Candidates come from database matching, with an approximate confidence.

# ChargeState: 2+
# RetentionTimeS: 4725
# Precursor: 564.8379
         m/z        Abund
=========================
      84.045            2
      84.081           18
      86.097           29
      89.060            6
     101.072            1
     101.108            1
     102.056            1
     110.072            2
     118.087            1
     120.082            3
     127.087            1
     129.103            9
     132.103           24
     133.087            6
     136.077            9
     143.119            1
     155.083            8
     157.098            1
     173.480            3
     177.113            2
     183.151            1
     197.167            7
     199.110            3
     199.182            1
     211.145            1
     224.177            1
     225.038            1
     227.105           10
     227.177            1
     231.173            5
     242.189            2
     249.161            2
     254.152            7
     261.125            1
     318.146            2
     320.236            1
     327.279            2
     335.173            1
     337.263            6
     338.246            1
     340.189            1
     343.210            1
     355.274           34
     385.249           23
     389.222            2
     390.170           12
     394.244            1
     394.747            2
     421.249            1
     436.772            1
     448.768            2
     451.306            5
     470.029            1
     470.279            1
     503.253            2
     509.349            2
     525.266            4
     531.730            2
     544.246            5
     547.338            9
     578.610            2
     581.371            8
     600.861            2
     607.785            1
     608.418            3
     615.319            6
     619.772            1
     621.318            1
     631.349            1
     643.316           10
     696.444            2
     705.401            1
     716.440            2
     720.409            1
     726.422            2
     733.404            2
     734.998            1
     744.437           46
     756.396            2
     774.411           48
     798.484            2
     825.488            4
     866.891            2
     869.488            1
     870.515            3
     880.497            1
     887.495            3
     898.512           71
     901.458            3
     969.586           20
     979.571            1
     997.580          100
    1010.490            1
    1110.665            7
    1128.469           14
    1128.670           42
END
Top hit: KLLPEYPGVL (prob. 99%)
Modifications: none | Molecular formula: C55H89N11O14 | Calculated mass: 1127.6590 Da | Explained intensity: 82% | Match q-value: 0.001 | Order taken from the database: K1-L2, P4-E5
Explained peaks: imm(E-H2O) at 84.045, imm(K-NH3) at 84.081, imm(L/I) at 86.097, a1 at 101.108, imm(E) at 102.056, int PG-CO at 127.087, int GV-CO at 129.103, y1 at 132.103, imm(Y) at 136.077, int PG at 155.083, int GV at 157.098, int LP-CO at 183.151, int PE-CO at 199.110, int LL-CO at 199.182, int LP at 211.145, b2-H2O at 224.177, int PE at 227.105, int LL at 227.177, y2 at 231.173, b2 at 242.189, int PGV at 254.152, int YP at 261.125, int YPG at 318.146, a3 at 327.279, b3-H2O at 337.263, b3-NH3 at 338.246, int LPE at 340.189, b3 at 355.274, y4 at 385.249, int PEY at 390.170, b7 2+ at 421.249, int LPEY at 503.253, int PEYPG at 544.246, b5 at 581.371, int PEYPGV at 643.316, a6 at 716.440, b6-H2O at 726.422, b6 at 744.437, y7-H2O at 756.396, y7 at 774.411, y8-H2O at 869.488, a8 at 870.515, b8-H2O at 880.497, y8 at 887.495, b8 at 898.512, a9 at 969.586, b9-H2O at 979.571, b9 at 997.580, parent at 1128.670

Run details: The sample was sourced from Homo sapiens. Experimental condition: run type: fraction series; strain: SK-N-MC expressing HLA-A*02:01; material: cells; health: Ewing sarcoma; treatment: untreated; extract: HLA class I peptides (bb7.2 immunoprecipitation); fraction: 7. The experiment did not involve protease digestion of the sample. MS used: Orbitrap Fusion.